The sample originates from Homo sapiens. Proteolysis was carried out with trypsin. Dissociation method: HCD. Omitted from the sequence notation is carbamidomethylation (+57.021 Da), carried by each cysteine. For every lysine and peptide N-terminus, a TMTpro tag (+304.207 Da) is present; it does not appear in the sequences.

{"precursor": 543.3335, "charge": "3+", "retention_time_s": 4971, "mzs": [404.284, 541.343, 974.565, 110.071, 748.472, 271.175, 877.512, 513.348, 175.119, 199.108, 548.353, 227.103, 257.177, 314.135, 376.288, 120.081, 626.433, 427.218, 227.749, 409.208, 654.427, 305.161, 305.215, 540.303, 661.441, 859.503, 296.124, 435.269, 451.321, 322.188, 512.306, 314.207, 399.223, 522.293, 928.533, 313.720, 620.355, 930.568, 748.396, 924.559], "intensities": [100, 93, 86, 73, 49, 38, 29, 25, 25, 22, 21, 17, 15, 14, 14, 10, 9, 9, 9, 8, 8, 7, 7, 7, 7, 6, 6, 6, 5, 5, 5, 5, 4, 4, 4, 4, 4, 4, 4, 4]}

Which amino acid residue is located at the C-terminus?
R = arginine.

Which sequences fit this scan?
VHIPESILIFR [very high, 99%]

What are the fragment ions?
* 110.071 = imm. H
* 120.081 = imm. F
* 175.119 = y1
* 199.108 = int PE-CO
* 227.103 = int PE
* 271.175 = b2 2+
* 296.124 = int PES-H2O
* 305.161 = y2-NH3
* 305.215 = intact tag
* 314.135 = int PES
* 314.207 = int SIL
* 322.188 = y2
* 376.288 = a1
* 404.284 = b1
* 427.218 = int IPES
* 435.269 = y3
* 513.348 = a2
* 540.303 = int PESIL
* 541.343 = b2
* 548.353 = y4
* 626.433 = a3
* 654.427 = b3
* 661.441 = y5
* 748.472 = y6
* 859.503 = y7-H2O
* 877.512 = y7
* 974.565 = y8

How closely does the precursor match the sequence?
m/z calculated: 543.3333. Resulting error: +0.3 ppm.